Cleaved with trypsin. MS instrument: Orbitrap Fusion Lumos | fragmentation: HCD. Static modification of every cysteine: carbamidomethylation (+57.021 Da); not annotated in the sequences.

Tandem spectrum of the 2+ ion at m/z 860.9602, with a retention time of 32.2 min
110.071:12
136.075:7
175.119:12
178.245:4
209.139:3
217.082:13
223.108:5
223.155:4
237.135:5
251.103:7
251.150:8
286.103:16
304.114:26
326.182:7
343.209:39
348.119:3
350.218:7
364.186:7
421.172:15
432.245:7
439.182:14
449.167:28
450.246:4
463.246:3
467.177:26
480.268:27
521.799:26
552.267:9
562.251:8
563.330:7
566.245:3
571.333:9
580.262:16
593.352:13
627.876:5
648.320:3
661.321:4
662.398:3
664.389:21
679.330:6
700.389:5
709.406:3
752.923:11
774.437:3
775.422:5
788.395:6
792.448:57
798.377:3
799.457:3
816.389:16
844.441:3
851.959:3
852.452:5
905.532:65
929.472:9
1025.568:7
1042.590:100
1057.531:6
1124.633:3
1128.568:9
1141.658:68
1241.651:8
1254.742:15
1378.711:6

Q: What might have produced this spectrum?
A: TDSYIVHLQAIHPAR (prob. 0.99)

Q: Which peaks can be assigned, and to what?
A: imm H = 110.07; imm Y = 136.08; y1 = 175.12; int VH-CO = 209.14; b2 = 217.08; int SY-CO = 223.11; int HL-CO = 223.16; int VH = 237.14; int SY = 251.10; int HL = 251.15; b3-H2O = 286.10; b3 = 304.11; y3-NH3 = 326.18; y3 = 343.21; int IVH = 350.22; int SYI = 364.19; a4 = 439.18; b4-H2O = 449.17; int HLQA = 450.25; y4-NH3 = 463.25; b4 = 467.18; y4 = 480.27; y9(2+) = 521.80; a5 = 552.27; b5-H2O = 562.25; y10(2+) = 571.33; b5 = 580.26; y5 = 593.35; y11(2+) = 627.88; b6-H2O = 661.32; y6 = 664.39; b6 = 679.33; y12(2+) = 709.41; y13(2+) = 752.92; y7-NH3 = 775.42; a7 = 788.40; y7 = 792.45; b7-H2O = 798.38; b7 = 816.39; parent-H2O(2+) = 851.96; parent-NH3(2+) = 852.45; y8 = 905.53; b8 = 929.47; y9-NH3 = 1025.57; y9 = 1042.59; b9 = 1057.53; y10-NH3 = 1124.63; b10 = 1128.57; y10 = 1141.66; b11 = 1241.65; y11 = 1254.74; b12 = 1378.71